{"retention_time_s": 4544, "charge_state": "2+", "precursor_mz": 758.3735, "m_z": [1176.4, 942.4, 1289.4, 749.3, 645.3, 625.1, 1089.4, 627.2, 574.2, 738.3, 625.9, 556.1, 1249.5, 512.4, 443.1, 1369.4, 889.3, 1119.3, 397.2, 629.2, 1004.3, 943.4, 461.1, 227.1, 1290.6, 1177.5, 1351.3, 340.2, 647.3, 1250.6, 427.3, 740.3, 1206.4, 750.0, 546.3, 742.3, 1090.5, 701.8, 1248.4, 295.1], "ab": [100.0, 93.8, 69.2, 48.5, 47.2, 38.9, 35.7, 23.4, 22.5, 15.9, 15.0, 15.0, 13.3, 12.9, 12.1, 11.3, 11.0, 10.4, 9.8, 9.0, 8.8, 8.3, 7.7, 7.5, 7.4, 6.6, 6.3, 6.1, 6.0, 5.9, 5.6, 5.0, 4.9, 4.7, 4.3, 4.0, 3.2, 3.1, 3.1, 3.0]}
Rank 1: LLISFWEDDSYK
Conf.: very strong, 99%
Molecular formula: C72H102N14O22; Calculated monoisotopic mass: 1514.7293 Da; Mass error: +2.1 ppm; Bond coverage: 10 of 11; Protein match: ABC-type glycerol-3-phosphate transport system, substrate-binding protein (SAMN02745229_00490, A0A1M5T5D0); Location: 220-231; Protein's organism: Butyrivibrio fibrisolvens; Measured neutral mass: 1514.732 Da
Explained peaks: 1176.4 (y9), 942.4 (y7), 1289.4 (y10), 749.3 (p-H2O++), 645.3 (y10++), 1089.4 (y8), 627.2 (y5), 574.2 (b5), 738.3 (y6-H2O), 556.1 (b5-H2O), 512.4 (y4), 1369.4 (b11), 889.3 (b7), 1119.3 (b9), 397.2 (y3), 1004.3 (b8), 943.4 (y7 isotope), 227.1 (b2), 1290.6 (y10 isotope), 1177.5 (y9 isotope), 340.2 (b3), 427.3 (b4), 1206.4 (b10), 546.3 (a5), 742.3 (b6-H2O), 1090.5 (y8 isotope), 701.8 (y11++)

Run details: The sample: medium: YCFA medium. Digestion enzyme: trypsin. Fragment ions were generated by CID. The fragment scans are low resolution (about ±0.5 m/z).